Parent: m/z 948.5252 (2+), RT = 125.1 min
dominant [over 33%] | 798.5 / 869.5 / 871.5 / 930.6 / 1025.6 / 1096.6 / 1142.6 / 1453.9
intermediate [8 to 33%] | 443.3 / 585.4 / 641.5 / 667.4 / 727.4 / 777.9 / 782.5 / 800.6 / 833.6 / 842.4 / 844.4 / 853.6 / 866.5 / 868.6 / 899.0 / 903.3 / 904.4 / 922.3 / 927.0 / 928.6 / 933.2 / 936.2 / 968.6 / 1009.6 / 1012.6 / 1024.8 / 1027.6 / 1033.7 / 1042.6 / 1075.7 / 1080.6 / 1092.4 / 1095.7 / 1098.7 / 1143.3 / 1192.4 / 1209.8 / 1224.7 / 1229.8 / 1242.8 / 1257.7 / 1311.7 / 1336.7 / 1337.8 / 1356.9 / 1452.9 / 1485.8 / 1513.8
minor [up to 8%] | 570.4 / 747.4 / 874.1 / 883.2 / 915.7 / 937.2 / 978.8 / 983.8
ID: VIETPFIAGVAMNGIEVK(+8) - near certain, 99%
Modified residues: a heavy SILAC label on K18 | Chemical formula: C80[13C]6H142N18[15N]2O25S | Mass error: +2.1 ppm | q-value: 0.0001 | Neutral mass: 1895.036 Da | Order taken from the database: I2-E3, N13-I15, E16-K18
Marked peaks: y6 667.4, y7 798.5, y8 869.5, y9 968.6, y10 1025.6, y11 1096.6, y12 1209.8, y13 1356.9, y14 1453.9, y14^2 727.4, y15^2 777.9, y17^2 899.0, b4 443.3, b7 800.6, b8 871.5, b9 928.6, b10 1027.6, b11 1098.7, b12 1229.8, b15 1513.8, b7-H2O 782.5, b8-H2O 853.6, b10-H2O 1009.6, b11-H2O 1080.6, a15 1485.8

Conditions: Species: Staphylococcus aureus subsp. aureus str. Newman. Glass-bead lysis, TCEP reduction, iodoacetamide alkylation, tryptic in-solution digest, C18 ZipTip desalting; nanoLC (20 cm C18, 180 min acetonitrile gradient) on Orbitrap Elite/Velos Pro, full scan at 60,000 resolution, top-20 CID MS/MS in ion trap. Digestion of the proteins employed trypsin. Fragmentation was carried out by CID. Fragments were measured at unit resolution, so match them within 0.5 m/z.